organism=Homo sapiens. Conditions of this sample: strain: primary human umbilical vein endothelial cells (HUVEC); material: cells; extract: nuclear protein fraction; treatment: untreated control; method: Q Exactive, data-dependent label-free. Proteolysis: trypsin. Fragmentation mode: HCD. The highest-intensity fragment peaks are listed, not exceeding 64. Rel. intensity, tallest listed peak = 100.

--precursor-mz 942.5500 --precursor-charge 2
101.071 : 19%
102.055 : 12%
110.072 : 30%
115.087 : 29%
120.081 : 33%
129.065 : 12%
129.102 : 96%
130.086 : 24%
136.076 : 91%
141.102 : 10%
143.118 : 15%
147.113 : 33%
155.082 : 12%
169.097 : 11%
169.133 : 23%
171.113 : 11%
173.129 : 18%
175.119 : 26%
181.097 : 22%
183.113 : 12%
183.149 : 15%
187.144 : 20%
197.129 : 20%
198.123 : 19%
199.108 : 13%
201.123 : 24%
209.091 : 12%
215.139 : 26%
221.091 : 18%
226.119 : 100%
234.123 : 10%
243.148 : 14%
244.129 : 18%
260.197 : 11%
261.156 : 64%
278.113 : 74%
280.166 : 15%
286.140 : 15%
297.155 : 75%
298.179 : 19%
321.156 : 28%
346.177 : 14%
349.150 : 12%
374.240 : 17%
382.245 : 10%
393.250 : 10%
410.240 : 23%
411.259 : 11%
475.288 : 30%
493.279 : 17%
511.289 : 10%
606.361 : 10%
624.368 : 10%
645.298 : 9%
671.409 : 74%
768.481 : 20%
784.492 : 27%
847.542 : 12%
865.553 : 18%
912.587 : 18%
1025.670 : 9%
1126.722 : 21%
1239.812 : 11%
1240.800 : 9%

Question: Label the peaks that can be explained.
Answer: y1 +K 147.113, y2 +N 261.156, y3 +I 374.240, y4 +T 475.288, y6 +PV 671.409, y7 +L 784.492, y8 +K 912.587, y9 +L 1025.670, y10 +T 1126.722, y11 +L 1239.812, y14^2 +PQA 768.481, b2 +YG 221.091, b3 +G 278.113, b4 +A 349.150, b7 +PQA 645.298, y1-H2O 129.102, y1-NH3 130.086, y2-H2O 243.148, y2-NH3 244.129, a4 321.156, internal GAP 226.119, internal PVT-H2O 280.166, internal APQ 297.155, internal PVT 298.179, internal PQAL 410.240, internal LPVT 411.259, internal PQALT 511.289, internal PQALTL 624.368, imm. Q 101.071, imm. Y 136.076

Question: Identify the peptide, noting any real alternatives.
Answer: YGGAPQALTLKLPVTINK, probability 99%

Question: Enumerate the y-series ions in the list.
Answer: y1, y2, y3, y4, y6, y7, y8, y9, y10, y11 and y14.